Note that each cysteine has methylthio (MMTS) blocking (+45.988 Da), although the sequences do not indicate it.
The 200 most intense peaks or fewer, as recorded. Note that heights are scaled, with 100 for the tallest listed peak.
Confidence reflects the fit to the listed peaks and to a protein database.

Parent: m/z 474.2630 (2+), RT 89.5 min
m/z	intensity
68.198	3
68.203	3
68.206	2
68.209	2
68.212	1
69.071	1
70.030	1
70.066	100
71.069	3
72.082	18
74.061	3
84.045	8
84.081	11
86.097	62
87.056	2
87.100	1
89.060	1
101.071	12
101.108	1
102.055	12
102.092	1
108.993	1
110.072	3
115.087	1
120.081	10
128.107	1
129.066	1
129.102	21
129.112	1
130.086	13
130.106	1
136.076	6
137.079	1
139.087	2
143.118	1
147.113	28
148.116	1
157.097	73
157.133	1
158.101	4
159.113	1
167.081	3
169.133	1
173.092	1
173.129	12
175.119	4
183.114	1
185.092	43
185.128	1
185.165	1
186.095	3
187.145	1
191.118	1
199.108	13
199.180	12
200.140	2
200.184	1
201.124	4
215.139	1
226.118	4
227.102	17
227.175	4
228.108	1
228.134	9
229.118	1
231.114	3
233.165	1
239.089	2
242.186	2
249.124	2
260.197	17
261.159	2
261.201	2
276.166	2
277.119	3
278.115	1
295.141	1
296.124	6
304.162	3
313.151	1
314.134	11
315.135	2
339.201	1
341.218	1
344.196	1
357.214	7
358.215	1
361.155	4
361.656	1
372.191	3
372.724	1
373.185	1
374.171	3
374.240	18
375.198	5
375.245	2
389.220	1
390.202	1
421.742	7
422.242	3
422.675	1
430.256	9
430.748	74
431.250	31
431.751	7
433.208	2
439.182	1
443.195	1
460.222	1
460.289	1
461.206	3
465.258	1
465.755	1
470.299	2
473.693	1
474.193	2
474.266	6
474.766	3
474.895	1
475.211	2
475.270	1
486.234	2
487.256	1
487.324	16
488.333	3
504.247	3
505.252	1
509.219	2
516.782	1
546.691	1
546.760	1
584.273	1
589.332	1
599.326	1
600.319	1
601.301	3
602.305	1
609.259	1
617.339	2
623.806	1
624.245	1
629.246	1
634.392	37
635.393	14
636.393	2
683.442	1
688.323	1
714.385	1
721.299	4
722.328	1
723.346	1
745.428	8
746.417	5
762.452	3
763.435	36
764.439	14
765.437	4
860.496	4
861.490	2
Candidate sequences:
- SPQ[Deamidated]FINLK	99%
PTMs: deamidation on Q3
Calculated monoisotopic mass: 946.5124 Da
Matched intensity: 76%
From protein: PHD finger protein 3 (PHF3, Q92576)
Measured neutral mass: 946.511 Da
Order taken from the database: none
Labelled peaks:
- 70.066: Imm-P
- 71.069: Imm-P iso1
- 84.081: Imm-K-NH3
- 86.097: Imm-L/I
- 87.056: Imm-N
- 87.100: Imm-L/I iso1
- 101.108: Imm-K
- 120.081: Imm-F
- 129.102: y1-H2O+
- 130.086: y1-NH3+
- 130.106: y1-H2O+ iso1
- 147.113: y1+
- 148.116: y1+ iso1
- 157.097: a2+
- 158.101: a2+ iso1
- 167.081: b2-H2O+
- 185.092: b2+
- 186.095: b2+ iso1
- 199.108: internal PQ[Deamidated]-CO
- 200.140: internal IN-CO
- 227.102: internal PQ[Deamidated]
- 228.108: internal PQ[Deamidated] iso1
- 228.134: internal IN
- 233.165: internal FI-CO
- 242.186: y2-H2O+
- 249.124: internal Q[Deamidated]F-CO
- 260.197: y2+
- 261.159: internal FI
- 261.201: y2+ iso1
- 277.119: internal Q[Deamidated]F
- 296.124: b3-H2O+
- 314.134: b3+
- 315.135: b3+ iso1
- 341.218: internal INL
- 357.214: y3-NH3+
- 358.215: y3-NH3+ iso1
- 374.171: internal PQ[Deamidated]F
- 374.240: y3+
- 375.245: y3+ iso1
- 390.202: internal Q[Deamidated]FI
- 430.748: y7++
- 431.250: y7++ iso1
- 431.751: y7++ iso2
- 433.208: a4+
- 443.195: b4-H2O+
- 461.206: b4+
- 465.258: precursor-H2O++
- 470.299: y4-NH3+
- 474.266: precursor++
- 474.766: precursor++ iso1
- 475.270: precursor++ iso2
- 487.256: internal PQ[Deamidated]FI
- 487.324: y4+
- 504.247: internal Q[Deamidated]FIN
- 505.252: internal Q[Deamidated]FIN iso1
- 601.301: internal PQ[Deamidated]FIN
- 602.305: internal PQ[Deamidated]FIN iso1
- 634.392: y5+
- 635.393: y5+ iso1
- 636.393: y5+ iso2
- 688.323: b6+
- 714.385: internal PQ[Deamidated]FINL
- 763.435: y6+
- 764.439: y6+ iso1
- 765.437: y6+ iso2

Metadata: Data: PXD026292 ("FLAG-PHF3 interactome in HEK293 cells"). The biological material was derived from Homo sapiens. The study identifies PHF3 as a reader of the phosphorylated RNA polymerase II C-terminal domain and a regulator of transcription and mRNA stability. This dataset maps the PHF3 interactome: FLAG-tagged PHF3 was transiently expressed in HEK293T cells and immunoprecipitated with anti-FLAG beads, with empty-vector immunoprecipitations as controls, across several independent experiments. Sample details: strain: HEK293T; material: cells (anti-FLAG immunoprecipitate); time: 48 h after transfection. The peptides come from proteins digested with trypsin. Fragmentation by HCD; spectra measured on Q Exactive.